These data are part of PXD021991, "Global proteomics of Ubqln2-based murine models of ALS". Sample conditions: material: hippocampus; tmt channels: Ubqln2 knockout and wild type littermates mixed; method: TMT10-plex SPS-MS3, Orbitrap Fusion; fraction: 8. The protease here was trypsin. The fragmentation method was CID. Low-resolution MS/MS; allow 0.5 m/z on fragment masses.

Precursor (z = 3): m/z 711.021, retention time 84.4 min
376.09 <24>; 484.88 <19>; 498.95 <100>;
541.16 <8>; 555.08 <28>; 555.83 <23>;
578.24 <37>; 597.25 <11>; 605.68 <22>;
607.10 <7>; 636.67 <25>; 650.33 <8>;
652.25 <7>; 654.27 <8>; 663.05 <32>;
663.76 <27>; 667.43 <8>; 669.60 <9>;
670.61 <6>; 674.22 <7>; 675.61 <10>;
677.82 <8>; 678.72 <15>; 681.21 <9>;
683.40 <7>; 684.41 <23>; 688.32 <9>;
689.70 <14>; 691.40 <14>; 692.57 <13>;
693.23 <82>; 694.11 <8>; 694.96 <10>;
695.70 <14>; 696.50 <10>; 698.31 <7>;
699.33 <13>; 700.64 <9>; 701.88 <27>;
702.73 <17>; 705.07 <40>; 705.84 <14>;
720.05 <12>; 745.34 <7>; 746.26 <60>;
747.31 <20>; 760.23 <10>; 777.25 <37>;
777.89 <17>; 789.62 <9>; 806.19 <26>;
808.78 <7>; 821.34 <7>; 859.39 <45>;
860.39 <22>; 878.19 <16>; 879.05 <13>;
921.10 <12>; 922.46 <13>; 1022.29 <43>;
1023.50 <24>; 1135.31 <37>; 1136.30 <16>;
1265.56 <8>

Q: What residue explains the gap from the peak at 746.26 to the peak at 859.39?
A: Spacing 113.13 -> leucine or isoleucine (L/I), residue mass 113.08.

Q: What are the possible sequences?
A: [TMT6plex]-VASGSDLHLTDIDSDSNR
Confidence in the match: very strong

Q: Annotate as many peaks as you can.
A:
| m/z | ion |
|---|---|
| 376.09 | y3 |
| 498.95 | b8 2+ |
| 555.08 | b9 2+ |
| 578.24 | y5 |
| 605.68 | b10 2+ |
| 636.67 | y11 2+ |
| 654.27 | b11-H2O 2+ |
| 663.05 | b11 2+ |
| 684.41 | y12-H2O 2+ |
| 693.23 | y6 |
| 694.11 | y6 M+1 |
| 705.07 | precursor-H2O 3+ |
| 720.05 | b12 2+ |
| 746.26 | b6 |
| 747.31 | b6 M+1 |
| 777.25 | b13 2+ |
| 806.19 | y7 |
| 821.34 | b14 2+ |
| 859.39 | b7 |
| 860.39 | b7 M+1 |
| 878.19 | b15 2+ |
| 1022.29 | y9 |
| 1135.31 | y10 |
| 1136.30 | y10 M+1 |

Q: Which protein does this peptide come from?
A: Unconventional myosin-XVIIIa (MYO18A, Q92614, Homo sapiens), residues 70 to 87; number of other genes with the same peptide: 1.